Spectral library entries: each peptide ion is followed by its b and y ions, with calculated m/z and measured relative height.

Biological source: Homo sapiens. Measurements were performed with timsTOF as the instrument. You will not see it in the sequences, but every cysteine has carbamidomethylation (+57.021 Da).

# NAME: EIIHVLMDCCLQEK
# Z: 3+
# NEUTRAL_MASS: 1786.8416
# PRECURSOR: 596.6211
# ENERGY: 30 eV
mz        abundance assignment
=============================
259.153   80        y4++
493.277   56        b4
517.298   100       y4
592.345   48        b5
677.329   76        y5
837.359   14        y6
952.386   59        y7
END

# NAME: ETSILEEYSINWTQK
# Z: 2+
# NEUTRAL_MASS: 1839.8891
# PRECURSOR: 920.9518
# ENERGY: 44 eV
mz        abundance assignment
=============================
376.219   46        y3
431.214   45        b4
562.298   100       y4
673.340   32        b6
789.425   66        y6
876.457   40        y7
1039.521  47        y8
1297.606  81        y10
END

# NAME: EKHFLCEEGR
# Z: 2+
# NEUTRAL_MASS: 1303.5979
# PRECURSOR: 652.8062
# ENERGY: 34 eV
mz        abundance assignment
=============================
232.140   22        y2
361.183   15        y3
395.204   31        b3
490.226   78        y4
542.272   20        b4
650.256   100       y5
763.340   64        y6
910.409   89        y7
1047.468  14        y8
END

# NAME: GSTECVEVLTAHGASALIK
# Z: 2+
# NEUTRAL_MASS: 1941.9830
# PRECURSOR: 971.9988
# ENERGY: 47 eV
mz        abundance assignment
=============================
531.350   100       y5
535.182   80        b5
602.387   98        y6
634.250   60        b6
796.468   80        y8
862.361   38        b8
867.505   74        y9
968.552   70        y10
1081.636  51        y11
1147.530  97        b11
1309.747  57        y13
END